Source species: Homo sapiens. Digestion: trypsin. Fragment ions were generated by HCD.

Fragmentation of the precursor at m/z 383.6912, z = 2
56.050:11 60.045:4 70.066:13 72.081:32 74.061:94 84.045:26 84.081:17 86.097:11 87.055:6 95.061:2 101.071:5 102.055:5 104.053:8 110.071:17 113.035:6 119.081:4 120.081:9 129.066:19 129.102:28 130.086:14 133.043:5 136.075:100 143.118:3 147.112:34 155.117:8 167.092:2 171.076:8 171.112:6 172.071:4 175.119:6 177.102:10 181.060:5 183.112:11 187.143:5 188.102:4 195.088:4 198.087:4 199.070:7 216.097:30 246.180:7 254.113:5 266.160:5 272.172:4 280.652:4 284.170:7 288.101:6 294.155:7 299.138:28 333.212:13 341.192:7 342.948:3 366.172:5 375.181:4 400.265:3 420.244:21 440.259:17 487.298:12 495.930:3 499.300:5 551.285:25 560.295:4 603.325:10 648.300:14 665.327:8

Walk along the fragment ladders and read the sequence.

For the precursor at m/z 383.6912 in charge state 2+, the neutral mass is 765.368 Da.

Series: y; read from: C-terminus; start: water plus a proton (19.018):
y1 147.112: +128.094 = K
y2 246.180: +99.068 = V
y3 333.212: +87.032 = S
y4 420.244: +87.032 = S
y5 551.285: +131.041 = M
y6 665.327: +114.042 = N
Remaining mass between the last y ion and MH+: 101.05 = T

The sequence assigned to this spectrum is TNMSSVK, and its computed mass is 765.369 Da.

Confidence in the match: 99%
Ions assigned: 60.045 [immonium S], 72.081 [immonium V], 74.061 [a1], 84.081 [immonium K-NH3], 87.055 [immonium N], 104.053 [immonium M], 129.102 [y1-H2O], 130.086 [y1-NH3], 147.112 [y1], 188.102 [a2], 198.087 [b2-H2O], 199.070 [b2-NH3], 216.097 [b2], 246.180 [y2], 333.212 [y3], 375.181 [parent-NH3²⁺], 420.244 [y4], 551.285 [y5], 648.300 [y6-NH3], 665.327 [y6]